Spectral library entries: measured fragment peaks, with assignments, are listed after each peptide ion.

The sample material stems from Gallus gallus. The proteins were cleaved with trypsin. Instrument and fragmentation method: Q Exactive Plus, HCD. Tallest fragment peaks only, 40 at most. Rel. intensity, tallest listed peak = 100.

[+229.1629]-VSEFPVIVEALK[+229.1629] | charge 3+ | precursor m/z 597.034
(136.075;17) (140.300;14) (186.563;18) (197.128;17)(PV internal) (230.169;41)(whole tag) (245.032;15) (263.991;14) (311.954;17) (353.601;17) (376.274;65)(y1)
(466.019;15) (489.358;26)(y2) (531.212;16) (545.308;33)(b3) (560.396;40)(y3) (689.426;19)(y4) (692.379;85)(b4) (788.504;20)(y5) (888.502;100)(b6) (936.453;16)
(1001.587;19)(b7) (1774.491;19)
Reliability: 99%

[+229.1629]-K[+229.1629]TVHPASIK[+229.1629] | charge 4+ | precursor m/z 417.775
(110.071;48)(immonium H) (141.102;21)(PA-CO internal) (158.091;3) (169.097;13)(PA internal) (173.127;3) (175.119;12) (230.170;15)(whole tag) (238.117;4)(PAS-H2O internal) (256.129;6)(PAS internal) (294.215;3)(b1^2)
(308.871;7)(b4^3) (326.143;4) (330.743;7) (343.254;6) (344.741;21)(b2^2) (355.568;4) (363.735;4)(y5-H2O^2) (364.901;3)(b6^3) (372.263;6) (372.742;4)(y5^2)
(376.275;45)(y1) (379.775;5) (380.277;42) (387.906;4) (393.776;7) (394.275;47)(b3^2) (440.807;6) (448.305;6) (448.807;62) (462.304;8)
(462.804;100)(b4^2) (474.297;5) (489.359;14)(y2) (576.390;57)(y3) (647.426;24)(y4) (659.367;4) (676.358;9) (688.474;5)(b2) (744.472;4)(y5) (787.540;9)(b3)
Reliability: 99%